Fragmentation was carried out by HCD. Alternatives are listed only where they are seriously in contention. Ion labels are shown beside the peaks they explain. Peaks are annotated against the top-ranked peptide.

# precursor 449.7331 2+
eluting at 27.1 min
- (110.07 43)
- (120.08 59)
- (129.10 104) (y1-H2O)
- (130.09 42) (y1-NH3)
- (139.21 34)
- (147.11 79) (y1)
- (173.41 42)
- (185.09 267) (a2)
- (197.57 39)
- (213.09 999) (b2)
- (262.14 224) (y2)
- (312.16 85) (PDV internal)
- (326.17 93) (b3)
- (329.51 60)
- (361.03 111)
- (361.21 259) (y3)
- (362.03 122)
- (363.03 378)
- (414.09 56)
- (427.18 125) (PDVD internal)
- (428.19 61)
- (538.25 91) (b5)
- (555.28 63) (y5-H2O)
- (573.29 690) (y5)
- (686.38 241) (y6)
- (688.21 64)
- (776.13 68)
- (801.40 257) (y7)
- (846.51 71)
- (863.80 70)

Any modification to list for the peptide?
Nope.

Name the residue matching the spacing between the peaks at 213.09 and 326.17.
Observed 113.08, residue mass 113.08, matched to leucine or isoleucine (L/I).

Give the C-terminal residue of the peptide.
Residue: lysine (K).

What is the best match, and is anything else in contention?
PDLPDVDK [99%]

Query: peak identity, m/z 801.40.
m/z 801.40, ion y7, the last 7 residues (DLPDVDK), charge 1+.

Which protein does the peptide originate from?
Inositol oxygenase (MIOX, Q9UGB7), residues 259 to 266.

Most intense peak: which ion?
Ion b2 is the peak at m/z 213.09: the first 2 residues (PD), charge 1+.